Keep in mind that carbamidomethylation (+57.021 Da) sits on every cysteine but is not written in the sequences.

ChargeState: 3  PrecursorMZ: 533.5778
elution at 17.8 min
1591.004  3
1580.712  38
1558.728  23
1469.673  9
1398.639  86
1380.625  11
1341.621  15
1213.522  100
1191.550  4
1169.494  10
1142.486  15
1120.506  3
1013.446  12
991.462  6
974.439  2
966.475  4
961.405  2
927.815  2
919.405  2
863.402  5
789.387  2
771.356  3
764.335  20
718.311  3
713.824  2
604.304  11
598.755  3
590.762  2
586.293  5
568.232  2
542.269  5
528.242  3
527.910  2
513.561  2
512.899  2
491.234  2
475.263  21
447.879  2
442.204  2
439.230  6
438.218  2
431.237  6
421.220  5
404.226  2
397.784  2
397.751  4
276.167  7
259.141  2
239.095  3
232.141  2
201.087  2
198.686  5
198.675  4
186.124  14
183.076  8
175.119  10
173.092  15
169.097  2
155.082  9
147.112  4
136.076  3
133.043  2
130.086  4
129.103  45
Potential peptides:
- EAGKAEQVCEAQTR plus a sodium ion in place of a proton (+21.982 Da), site not determined (0.90)
Source protein: Triosephosphate isomerase (tpiA, A0A0B7GU76) | Protein positions: 134-147
Peak identities:
| m/z | ion |
|---|---|
| 133.043 | immonium C(cam) |
| 173.092 | a2 |
| 175.119 | y1 |
| 183.076 | b2-H2O |
| 186.124 | int GK |
| 201.087 | b2 |
| 259.141 | y2-NH3 |
| 276.167 | y2 |
| 404.226 | y3 |
| 439.230 | b5-H2O |
| 447.879 | y11 3+ |
| 475.263 | y4 |
| 586.293 | y5-H2O |
| 598.755 | y10-NH3 2+ |
| 604.304 | y5 |
| 718.311 | b7-H2O |
| 764.335 | y6 |
| 863.402 | y7 |
| 974.439 | y8-NH3 |
| 991.462 | y8 |
| 1142.486 | y9 |
| 1213.522 | y10 |
| 1341.621 | y11 |
| 1380.625 | y12-H2O |
| 1398.639 | y12 |
| 1469.673 | y13 |

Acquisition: Sample details: organism: Treponema phagedenis; material: cell pellet. Enzyme used for proteolysis: trypsin. The instrument in this experiment was Q Exactive.